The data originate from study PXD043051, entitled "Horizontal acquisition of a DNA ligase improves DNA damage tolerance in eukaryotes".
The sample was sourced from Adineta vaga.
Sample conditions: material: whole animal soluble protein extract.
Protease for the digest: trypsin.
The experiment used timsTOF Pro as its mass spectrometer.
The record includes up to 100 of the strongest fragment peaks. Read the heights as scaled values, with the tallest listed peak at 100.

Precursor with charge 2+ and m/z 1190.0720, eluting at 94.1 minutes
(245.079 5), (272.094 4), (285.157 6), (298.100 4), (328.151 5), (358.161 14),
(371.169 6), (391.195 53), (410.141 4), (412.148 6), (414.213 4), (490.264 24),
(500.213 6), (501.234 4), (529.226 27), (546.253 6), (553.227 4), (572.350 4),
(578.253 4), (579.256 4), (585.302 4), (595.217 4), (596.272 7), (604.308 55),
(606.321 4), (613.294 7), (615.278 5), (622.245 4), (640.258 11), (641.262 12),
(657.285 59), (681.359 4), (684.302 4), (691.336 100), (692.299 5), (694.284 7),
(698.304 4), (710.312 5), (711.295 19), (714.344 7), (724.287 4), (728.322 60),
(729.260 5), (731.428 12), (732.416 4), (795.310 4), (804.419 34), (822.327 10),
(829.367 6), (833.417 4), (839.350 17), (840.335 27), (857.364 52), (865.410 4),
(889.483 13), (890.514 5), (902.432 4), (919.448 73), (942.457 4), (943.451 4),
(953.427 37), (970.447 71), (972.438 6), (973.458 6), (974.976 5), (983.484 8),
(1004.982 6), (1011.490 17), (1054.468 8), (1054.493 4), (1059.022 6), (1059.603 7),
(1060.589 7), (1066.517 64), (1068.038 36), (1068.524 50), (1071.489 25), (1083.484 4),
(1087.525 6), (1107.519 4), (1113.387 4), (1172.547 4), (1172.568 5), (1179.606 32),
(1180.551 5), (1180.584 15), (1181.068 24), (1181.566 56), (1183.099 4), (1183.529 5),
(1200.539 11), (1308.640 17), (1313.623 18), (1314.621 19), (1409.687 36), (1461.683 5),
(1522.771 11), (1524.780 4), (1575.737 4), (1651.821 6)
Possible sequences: {"DELGNQAEITELFDLSNVTDR": "secure"}
Chemical formula: C100H159N27O40; Calculated monoisotopic mass: 2378.1238 Da; Mass error: +2.4 ppm; Explained intensity: 77%; Measured neutral mass: 2378.129 Da
Matched peaks: {"b2": 245.079, "internal-LGN": 285.157, "b3": 358.161, "internal-GNQA": 371.169, "y3": 391.195, "y4": 490.264, "a5": 501.234, "b5": 529.226, "y5": 604.308, "b6-NH3": 640.258, "b6": 657.285, "y6": 691.336, "b7-H2O": 710.312, "b7-NH3": 711.295, "b7": 728.322, "y7": 804.419, "a8": 829.367, "b8-H2O": 839.350, "b8-NH3": 840.335, "b8": 857.364, "y8-NH3": 902.432, "y8": 919.448, "a9": 942.457, "b9-NH3": 953.427, "b9": 970.447, "y18++": 1011.490, "b10-NH3": 1054.468, "y19-H2O++": 1059.022, "y9": 1066.517, "y19++": 1068.038, "b10": 1071.489, "a11": 1172.547, "y10": 1179.606, "precursor-H2O++": 1181.068, "precursor-NH3++": 1181.566, "b11": 1200.539, "y11": 1308.640, "b12": 1313.623, "b12 isotope": 1314.621, "y12": 1409.687, "y13": 1522.771, "b14": 1575.737, "y14": 1651.821}